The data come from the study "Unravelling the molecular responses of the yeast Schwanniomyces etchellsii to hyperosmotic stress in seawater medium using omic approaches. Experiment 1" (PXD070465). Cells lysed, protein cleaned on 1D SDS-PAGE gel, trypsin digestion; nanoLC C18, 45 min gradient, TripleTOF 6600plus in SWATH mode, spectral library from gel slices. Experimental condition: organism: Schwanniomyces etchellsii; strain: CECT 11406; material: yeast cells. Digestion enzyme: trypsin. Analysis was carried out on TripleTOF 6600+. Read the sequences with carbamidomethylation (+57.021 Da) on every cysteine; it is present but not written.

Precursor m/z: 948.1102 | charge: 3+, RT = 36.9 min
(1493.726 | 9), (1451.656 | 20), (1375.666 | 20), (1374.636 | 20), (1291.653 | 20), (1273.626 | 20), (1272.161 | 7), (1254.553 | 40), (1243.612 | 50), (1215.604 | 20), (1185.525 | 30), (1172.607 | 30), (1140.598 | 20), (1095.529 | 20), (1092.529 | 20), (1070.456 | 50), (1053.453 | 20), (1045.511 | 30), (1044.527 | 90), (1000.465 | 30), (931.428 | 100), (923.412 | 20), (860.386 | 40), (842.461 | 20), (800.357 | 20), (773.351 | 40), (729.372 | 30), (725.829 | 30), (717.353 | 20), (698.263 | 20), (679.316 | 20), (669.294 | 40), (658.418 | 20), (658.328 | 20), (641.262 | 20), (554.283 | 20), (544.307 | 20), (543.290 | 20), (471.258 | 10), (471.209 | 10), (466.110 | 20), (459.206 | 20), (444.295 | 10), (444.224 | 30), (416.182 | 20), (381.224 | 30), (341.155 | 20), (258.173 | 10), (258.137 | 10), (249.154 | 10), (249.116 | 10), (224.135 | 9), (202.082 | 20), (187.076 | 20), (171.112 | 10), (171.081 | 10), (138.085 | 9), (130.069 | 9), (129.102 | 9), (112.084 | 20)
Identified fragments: b4 416.182, b6-H2O 641.262, y12-NH3(2+) 679.316, y6 773.351, y7 860.386, y8 931.428, y9 1044.527, b10 1070.456, y20(2+) 1092.529, y11 1243.612, b12 1254.553, y12 1374.636, b14-NH3 1451.656
Candidate sequences: {"EATNNEPWGAPSTLMAQIASGTYNYR": "90%"}
Chemical formula: C123H184N34O42S; Monoisotopic mass: 2841.3028 Da; Matched intensity: 37%; Bonds covered: 10 of 25; Measured neutral mass: 2841.309 Da; Order not fixed by the main ion series: E1-N4, N5-E6, P7-A10, P11-S12, T13-L14, A16-Q17, G21-R26